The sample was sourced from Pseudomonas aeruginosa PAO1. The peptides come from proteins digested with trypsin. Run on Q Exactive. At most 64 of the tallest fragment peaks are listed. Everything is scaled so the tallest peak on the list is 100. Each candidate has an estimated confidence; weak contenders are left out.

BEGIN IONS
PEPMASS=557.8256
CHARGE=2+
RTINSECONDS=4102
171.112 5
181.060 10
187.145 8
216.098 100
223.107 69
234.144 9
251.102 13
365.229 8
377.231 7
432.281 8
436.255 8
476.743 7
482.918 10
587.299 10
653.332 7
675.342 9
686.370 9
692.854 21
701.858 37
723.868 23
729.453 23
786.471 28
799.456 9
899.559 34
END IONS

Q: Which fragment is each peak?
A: 216.098 b2, 899.559 y9, 786.471 y8, 729.453 y7, 234.144 y2, 432.281 y4, 365.229 y7²⁺, 171.112 int LG

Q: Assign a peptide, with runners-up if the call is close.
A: SQLGPTVVVSK
Probability: 99%